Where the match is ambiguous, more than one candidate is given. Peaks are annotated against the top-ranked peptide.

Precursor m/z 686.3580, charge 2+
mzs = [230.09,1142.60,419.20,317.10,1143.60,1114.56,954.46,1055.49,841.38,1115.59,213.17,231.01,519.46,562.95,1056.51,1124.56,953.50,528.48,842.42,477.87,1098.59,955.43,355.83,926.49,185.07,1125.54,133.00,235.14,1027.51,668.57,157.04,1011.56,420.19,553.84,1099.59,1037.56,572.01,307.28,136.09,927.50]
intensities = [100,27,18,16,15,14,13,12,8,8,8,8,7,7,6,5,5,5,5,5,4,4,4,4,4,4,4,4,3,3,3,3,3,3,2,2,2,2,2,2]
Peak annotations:
- 133.00: y1 +N
- 230.09: y2 +P
- 317.10: y3 +S
- 953.50: y9
- 419.20: b3 +YVR
- 841.38: b7
- 954.46: b8 +L
- 1055.49: b9 +T
- 1142.60: b10 +S
- 1037.56: b9-H2O
- 1124.56: b10-H2O
- 235.14: a2
- 926.49: a8
- 1027.51: a9
- 1114.56: a10
- 420.19: b3 isotope
- 842.42: b7 isotope
- 955.43: b8 isotope
- 1056.51: b9 isotope
- 1143.60: b10 isotope
Sequence: YVRPPPMLTSPN
Reliability: likely, 80%
Other candidates: YVRPPPMITSPN, long shot, 15%
Leucine and isoleucine cannot be told apart here.
Precursor neutral mass: 1370.701 Da

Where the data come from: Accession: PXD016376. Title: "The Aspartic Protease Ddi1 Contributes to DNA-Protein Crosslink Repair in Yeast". The sample was taken from Saccharomyces cerevisiae. Sample conditions: material: chromatin fraction. Proteins were digested with trypsin. Acquisition details: instrument Orbitrap Fusion, fragmentation HCD. Fragment masses are of low resolution, good to about 0.5 m/z.